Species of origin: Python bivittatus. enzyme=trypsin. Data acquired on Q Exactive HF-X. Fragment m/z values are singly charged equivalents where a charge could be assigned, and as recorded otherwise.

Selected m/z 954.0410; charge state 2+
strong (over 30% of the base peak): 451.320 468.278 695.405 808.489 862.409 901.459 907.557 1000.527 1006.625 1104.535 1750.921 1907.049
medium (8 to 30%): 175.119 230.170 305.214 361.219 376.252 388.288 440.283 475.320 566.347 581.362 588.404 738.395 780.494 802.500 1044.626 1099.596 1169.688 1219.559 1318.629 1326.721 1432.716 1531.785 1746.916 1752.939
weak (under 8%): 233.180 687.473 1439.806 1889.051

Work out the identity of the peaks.
451.320 [y1 +K(+304.21)]; 566.347 [y2 +D]; 738.395 [y4 +GD]; 901.459 [y5 +Y]; 1000.527 [y6 +V]; 1099.596 [y7 +V]; 1326.721 [y9 +NL]; 1439.806 [y10 +I]; 468.278 [b1 +(+304.21)-Y]; 581.362 [b2 +I]; 695.405 [b3 +N]; 808.489 [b4 +L]; 907.557 [b5 +V]; 1006.625 [b6 +V]; 1169.688 [b7 +Y]; 440.283 [a1]; 780.494 [a4]; 305.214 [intact tag]

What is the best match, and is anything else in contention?
(+304.21)-YINLVVYGDDK(+304.21)
Conf.: firm, 99%
Lower-ranked matches: none in contention

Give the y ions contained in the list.
y1, y2, y4, y5, y6, y7, y9 and y10.

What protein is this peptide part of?
Alpha-aminoadipic semialdehyde synthase, mitochondrial-like (LOC103060009, A0A9F2RAG2), residues 92 to 102.

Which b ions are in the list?
b1, b2, b3, b4, b5, b6 and b7.